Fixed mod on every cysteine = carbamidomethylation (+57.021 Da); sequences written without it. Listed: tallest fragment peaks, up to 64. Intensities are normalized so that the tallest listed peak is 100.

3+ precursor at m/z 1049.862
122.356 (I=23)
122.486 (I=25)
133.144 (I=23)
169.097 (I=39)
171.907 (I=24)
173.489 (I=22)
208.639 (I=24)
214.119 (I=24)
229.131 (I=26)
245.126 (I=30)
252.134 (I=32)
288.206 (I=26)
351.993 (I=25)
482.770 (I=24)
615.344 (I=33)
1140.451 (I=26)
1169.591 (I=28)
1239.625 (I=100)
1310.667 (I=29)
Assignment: AAAAPAQGGLFDVPATAGAAEAPAADQAAPTEIR
Match confidence: 60%
Measured neutral mass: 3146.564 Da
What each peak is: 169.097 -> AP internal, 214.119 -> b3, 288.206 -> y2, 615.344 -> y5, 1169.591 -> b13, 1239.625 -> y12, 1310.667 -> y13

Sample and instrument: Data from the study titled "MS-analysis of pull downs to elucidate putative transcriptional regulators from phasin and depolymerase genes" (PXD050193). organism=Cupriavidus necator H16. Experimental condition: strain: Re2058/pCB113 (derived from H16); material: promoter pull-down eluate from crude protein extract; medium: mineral salts medium with canola oil and urea; treatment: promoter DNA pull-down. Peptides were generated by digestion with trypsin. Recorded on Q Exactive HF. These are deconvoluted peaks, so an ion of higher charge, the precursor included, can appear at its 1+ m/z.